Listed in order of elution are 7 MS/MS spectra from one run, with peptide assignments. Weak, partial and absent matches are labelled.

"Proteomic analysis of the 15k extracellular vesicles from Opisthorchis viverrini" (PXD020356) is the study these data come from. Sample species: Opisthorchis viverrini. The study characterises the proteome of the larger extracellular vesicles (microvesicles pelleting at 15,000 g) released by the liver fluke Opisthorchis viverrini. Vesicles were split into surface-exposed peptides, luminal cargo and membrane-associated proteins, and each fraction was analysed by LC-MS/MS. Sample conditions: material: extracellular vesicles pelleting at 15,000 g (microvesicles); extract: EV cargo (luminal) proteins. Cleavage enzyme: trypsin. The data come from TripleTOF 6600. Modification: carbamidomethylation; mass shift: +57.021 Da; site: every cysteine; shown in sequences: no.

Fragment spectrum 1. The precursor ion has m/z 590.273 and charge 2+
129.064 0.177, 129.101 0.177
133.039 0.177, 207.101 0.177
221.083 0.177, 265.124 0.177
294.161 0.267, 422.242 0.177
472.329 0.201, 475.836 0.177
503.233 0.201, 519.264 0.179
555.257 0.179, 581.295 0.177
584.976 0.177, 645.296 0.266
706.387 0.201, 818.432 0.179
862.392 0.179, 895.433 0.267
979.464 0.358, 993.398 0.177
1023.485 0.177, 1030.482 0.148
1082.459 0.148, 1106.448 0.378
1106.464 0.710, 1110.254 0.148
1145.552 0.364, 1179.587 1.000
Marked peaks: no assignments
Top hit: none found

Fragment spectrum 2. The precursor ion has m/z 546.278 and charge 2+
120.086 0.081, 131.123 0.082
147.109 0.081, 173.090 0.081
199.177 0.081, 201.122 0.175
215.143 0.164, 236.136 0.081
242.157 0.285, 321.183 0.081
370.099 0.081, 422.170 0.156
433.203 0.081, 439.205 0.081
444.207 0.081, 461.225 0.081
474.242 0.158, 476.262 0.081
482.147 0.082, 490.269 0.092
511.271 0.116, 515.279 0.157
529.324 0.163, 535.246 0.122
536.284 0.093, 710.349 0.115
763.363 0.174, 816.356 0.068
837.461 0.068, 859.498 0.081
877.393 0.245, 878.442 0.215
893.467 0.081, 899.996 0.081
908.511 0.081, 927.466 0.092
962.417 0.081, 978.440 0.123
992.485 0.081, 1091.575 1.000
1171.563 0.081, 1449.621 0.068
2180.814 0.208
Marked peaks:
147.109	y1
215.143	b2
422.170	y3
439.205	y7++
444.207	b4
535.246	y4
763.363	y6
877.393	y7
978.440	y8
Top hit: LTNDLLCDK
Estimated probability: 0.90

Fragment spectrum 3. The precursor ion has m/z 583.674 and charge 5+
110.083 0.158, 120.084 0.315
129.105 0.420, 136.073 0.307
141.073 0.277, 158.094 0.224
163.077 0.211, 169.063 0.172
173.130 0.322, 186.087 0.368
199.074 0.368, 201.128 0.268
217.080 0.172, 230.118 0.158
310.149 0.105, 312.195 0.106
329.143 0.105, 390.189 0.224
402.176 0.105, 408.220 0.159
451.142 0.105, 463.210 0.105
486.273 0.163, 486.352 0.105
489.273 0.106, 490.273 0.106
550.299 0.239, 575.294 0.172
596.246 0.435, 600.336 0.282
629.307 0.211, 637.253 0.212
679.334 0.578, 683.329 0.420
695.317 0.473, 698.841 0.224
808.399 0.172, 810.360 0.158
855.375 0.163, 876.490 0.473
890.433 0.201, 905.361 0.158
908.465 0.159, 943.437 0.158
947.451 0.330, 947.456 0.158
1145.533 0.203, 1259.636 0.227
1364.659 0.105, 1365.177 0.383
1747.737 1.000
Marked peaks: no assignments
Top hit: no reliable match

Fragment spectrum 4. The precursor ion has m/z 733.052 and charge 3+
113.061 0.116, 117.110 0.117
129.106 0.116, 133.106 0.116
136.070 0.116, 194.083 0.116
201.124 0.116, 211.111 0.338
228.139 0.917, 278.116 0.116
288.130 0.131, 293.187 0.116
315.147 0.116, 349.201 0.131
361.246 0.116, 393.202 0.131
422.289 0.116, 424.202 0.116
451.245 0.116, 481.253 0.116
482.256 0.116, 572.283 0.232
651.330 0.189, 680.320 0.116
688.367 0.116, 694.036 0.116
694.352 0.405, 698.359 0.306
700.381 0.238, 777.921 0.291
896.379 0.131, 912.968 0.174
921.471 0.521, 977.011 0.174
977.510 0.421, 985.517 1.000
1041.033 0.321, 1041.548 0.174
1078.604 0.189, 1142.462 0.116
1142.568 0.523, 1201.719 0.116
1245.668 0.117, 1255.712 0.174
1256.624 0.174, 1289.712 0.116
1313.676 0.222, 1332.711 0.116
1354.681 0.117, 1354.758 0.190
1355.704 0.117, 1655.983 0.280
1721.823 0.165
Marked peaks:
211.111	b2-NH3
228.139	b2
361.246	y3
777.921	y13++
912.968	y15-NH3++
977.011	y16-NH3++
985.517	y16++
1041.033	y17-NH3++
1142.568	y9
Top hit: VQQWTSLVIEQCLNHLTK
Estimated probability: 0.80

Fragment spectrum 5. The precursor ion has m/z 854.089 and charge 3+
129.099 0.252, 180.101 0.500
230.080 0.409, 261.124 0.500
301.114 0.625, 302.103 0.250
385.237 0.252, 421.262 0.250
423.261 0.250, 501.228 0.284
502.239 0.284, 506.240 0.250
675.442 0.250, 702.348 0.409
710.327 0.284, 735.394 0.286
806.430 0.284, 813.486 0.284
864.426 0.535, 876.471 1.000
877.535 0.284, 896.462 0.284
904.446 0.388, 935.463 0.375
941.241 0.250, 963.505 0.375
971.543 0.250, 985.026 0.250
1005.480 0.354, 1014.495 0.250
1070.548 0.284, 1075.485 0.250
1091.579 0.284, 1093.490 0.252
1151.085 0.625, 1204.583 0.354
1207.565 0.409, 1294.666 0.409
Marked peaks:
261.124	b2
423.261	y3
864.426	y15++
876.471	y7
963.505	y8
1005.480	y17-NH3++
1070.548	y18++
1207.565	b20++
Top hit: LM(+15.99)CIWLHGLDVDQSPLNELYK
Estimated probability: 0.90

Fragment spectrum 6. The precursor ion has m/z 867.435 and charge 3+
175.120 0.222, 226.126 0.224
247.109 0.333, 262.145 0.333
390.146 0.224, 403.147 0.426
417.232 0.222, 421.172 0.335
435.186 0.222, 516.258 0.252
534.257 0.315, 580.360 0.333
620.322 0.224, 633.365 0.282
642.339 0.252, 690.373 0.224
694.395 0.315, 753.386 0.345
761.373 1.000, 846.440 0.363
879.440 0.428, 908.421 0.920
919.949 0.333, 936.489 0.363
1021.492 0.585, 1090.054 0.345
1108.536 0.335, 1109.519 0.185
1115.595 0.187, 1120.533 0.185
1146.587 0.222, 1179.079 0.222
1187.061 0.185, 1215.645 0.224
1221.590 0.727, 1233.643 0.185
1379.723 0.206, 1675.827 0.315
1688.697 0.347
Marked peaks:
175.120	y1
421.172	b3
534.257	b4
761.373	y7
908.421	y8
1021.492	y9
1108.536	y10
1120.533	b19++
1221.590	y11
1675.827	b14-NH3
Top hit: EYQLIDIKDNFLSLM(+15.99)GDDLSVR
Estimated probability: 0.90

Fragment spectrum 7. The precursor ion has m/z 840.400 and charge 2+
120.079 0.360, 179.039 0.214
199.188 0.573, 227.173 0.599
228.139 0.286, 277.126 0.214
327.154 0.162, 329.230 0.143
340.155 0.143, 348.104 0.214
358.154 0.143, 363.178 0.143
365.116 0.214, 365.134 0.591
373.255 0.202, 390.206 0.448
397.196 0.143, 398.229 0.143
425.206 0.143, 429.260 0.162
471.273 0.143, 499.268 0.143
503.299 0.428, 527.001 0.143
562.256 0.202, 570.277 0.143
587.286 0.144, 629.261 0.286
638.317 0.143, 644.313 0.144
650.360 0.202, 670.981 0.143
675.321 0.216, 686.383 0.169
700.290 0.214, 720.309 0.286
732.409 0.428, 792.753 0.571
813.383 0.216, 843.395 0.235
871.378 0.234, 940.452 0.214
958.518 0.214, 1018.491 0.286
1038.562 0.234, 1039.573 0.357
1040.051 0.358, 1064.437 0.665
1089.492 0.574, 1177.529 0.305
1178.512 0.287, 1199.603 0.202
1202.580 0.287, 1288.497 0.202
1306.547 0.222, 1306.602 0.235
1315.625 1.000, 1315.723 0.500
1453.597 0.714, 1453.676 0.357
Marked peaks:
120.079	imm F
227.173	b2
365.134	y2
1064.437	y8
1177.529	y9
1306.547	y10
1453.597	y11
Top hit: ILFELDTQHFAWC
Estimated probability: 0.65